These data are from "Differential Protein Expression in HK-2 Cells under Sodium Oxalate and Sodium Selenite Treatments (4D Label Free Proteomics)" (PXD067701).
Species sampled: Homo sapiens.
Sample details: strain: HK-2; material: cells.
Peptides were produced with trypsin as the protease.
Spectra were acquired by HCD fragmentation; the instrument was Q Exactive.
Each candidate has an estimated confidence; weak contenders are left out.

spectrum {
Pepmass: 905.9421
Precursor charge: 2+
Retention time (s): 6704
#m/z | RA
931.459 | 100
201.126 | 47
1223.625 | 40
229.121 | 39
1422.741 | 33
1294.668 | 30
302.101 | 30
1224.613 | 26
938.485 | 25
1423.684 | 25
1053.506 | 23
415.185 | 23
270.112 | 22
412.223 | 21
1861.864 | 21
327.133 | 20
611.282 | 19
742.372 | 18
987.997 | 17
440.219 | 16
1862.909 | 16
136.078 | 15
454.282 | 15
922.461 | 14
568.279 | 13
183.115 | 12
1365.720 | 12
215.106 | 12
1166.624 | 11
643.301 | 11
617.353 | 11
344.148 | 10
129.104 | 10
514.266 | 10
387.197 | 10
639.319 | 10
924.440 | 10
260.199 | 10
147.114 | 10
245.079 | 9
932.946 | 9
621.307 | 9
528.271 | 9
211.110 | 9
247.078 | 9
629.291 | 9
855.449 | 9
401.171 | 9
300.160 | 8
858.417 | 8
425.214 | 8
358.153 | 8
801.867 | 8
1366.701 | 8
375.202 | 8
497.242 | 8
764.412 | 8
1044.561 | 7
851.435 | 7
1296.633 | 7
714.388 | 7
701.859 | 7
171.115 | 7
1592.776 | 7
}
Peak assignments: 129.10 y1-18, 136.08 Imm-Y, 147.11 y1, 247.08 b2, 375.20 y3
Leading candidate: MDYPEMGLC[Carbamidomethyl]IIINNK
Probability correct: 50%
Neutral mass: 1809.870 Da
Likely also present: EVVDEGLIPGDGLGAAGLDSSFYGHLK [z=3] - 229.12 b2, 260.20 y2, 764.41 y6, 851.44 y7, 855.45 b8, 1053.51 y9